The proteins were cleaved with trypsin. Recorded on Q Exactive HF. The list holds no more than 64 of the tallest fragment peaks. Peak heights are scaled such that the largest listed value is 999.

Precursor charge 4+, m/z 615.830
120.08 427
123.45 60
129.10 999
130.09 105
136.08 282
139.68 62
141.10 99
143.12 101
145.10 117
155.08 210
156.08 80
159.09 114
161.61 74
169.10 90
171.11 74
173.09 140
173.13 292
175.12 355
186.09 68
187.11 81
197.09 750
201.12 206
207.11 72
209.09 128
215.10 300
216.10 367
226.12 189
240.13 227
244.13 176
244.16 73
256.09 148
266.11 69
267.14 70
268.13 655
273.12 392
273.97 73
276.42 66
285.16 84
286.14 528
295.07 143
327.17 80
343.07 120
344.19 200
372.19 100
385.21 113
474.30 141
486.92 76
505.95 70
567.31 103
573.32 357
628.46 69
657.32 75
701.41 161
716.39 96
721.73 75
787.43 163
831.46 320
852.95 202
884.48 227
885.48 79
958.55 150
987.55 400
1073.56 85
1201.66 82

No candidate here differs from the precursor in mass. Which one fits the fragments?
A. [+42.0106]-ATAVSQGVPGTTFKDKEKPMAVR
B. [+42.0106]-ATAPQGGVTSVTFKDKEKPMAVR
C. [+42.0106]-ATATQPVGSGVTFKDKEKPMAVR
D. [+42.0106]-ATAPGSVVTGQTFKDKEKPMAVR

Candidate A: [+42.0106]-ATAVSQGVPGTTFKDKEKPMAVR.

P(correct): 99%
Ion assignments:
175.12 y1
573.32 y5
701.41 y6
958.55 y8
1073.56 y9
1201.66 y10
852.95 y15^2
215.10 b2
286.14 b3
385.21 b4
657.32 b7
716.39 y12-18^2
197.09 b2-18
268.13 b3-18
187.11 a2
273.12 int(SQG)
285.16 int(QGV)
372.19 int(VSQG)
120.08 Imm-F